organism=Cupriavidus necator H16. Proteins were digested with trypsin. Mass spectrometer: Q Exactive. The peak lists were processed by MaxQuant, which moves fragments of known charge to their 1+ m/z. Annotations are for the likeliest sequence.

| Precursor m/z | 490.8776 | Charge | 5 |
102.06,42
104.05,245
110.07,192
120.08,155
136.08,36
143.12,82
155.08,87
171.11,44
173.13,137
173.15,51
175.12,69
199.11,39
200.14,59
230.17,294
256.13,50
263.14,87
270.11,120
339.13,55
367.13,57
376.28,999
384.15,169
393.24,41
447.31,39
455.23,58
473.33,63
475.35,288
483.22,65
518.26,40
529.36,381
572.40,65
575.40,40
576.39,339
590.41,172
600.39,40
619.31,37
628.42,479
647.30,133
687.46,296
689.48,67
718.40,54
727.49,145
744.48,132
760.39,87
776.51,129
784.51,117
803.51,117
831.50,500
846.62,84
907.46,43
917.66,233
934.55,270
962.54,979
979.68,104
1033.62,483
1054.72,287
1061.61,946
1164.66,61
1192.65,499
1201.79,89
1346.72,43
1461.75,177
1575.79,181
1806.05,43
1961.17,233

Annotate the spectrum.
{"102.06": "imm E", "104.05": "imm M", "155.08": "PG internal", "230.17": "intact tag", "270.11": "PGD internal", "376.28": "y1", "384.15": "PGDN internal", "475.35": "y2", "483.22": "PGDNV internal", "576.39": "y3", "689.48": "y4", "776.51": "y5", "803.51": "a3", "831.50": "b3", "934.55": "a4", "962.54": "b4", "1033.62": "a5", "1061.61": "b5", "1164.66": "a6", "1192.65": "b6", "1346.72": "b8", "1461.75": "b9", "1575.79": "b10"}

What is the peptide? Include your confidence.
[TMT6plex]-DK[TMT6plex]EMVMPGDNVSITVK[TMT6plex] - 0.99

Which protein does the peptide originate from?
Elongation factor Tu (tuf1, Q0K5Z9), residues 349 to 364.